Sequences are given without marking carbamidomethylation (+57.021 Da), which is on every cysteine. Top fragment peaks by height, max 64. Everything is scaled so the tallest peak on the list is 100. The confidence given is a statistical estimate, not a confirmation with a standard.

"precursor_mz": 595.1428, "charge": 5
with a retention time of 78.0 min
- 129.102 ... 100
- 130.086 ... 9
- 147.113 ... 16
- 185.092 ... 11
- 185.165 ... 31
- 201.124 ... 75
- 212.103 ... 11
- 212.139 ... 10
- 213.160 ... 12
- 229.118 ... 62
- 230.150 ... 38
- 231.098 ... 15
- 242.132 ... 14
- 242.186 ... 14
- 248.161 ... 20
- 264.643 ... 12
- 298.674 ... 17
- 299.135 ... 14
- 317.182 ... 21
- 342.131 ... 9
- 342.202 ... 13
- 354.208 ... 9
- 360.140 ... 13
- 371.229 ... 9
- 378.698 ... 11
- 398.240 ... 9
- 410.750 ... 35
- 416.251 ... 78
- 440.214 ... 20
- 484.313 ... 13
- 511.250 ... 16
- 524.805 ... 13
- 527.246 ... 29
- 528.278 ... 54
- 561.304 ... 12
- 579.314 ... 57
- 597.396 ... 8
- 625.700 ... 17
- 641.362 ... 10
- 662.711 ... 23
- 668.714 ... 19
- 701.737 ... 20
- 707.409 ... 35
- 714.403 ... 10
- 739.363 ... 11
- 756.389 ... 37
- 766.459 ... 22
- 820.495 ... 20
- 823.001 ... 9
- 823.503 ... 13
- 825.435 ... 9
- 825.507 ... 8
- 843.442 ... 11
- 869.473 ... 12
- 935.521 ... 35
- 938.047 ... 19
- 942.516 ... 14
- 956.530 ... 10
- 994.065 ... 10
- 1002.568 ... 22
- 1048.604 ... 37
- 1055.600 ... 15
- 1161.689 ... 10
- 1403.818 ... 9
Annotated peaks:
ion	m/z
y1 +K	147.113
y2 +T	248.161
y4 +PA	416.251
y5 +Y	579.314
y6 +K	707.409
y6^2	354.208
y7 +I	820.495
y7^2	410.750
y8 +D	935.521
y9 +L	1048.604
y9^2	524.805
y10 +I	1161.689
y12 +EL	1403.818
y13^2 +K	766.459
y14^2 +I	823.001
y16^2 +TE	938.047
y16^3	625.700
y17^2 +E	1002.568
y17^3	668.714
y18^3 +V	701.737
b2 +TK	230.150
b3 +S	317.182
b5 +PN	528.278
b5^2	264.643
b6 +L	641.362
b7 +D	756.389
b7^2	378.698
b8 +L	869.473
b25^3	942.516
y1-H2O	129.102
y1-NH3	130.086
y4-H2O	398.240
y5-H2O	561.304
b2-H2O	212.139
b5-NH3	511.250
b7-NH3	739.363
int. SP	185.092
int. LV-CO	185.165
int. LD-CO	201.124
int. PN	212.103
int. LV	213.160
int. LD	229.118
int. ET	231.098
int. IK	242.186
int. SPN	299.135
int. ETE-H2O	342.131
int. LDL	342.202
int. ETE	360.140
int. EIK	371.229
int. PNLD	440.214
int. IKEL	484.313
y14^2 iso1	823.503
Candidates:
* TKSPNLDLVETEIKELILDIKYPATK (good)
PTMs: none | Protein's organism: Homo sapiens | Stretches of unproven order: T1-K2, P4-N5, T11-E12, E15-L16, P23-A24

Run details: Sampled organism(s): Homo sapiens. Experimental condition: clinical group: histologically normal; time: fetal; material: testis; extract: basic reversed-phase peptide fractionation; method: basic reversed-phase fractionation, LTQ Orbitrap Elite; fraction: 22. enzyme=trypsin. The fragments were produced by HCD.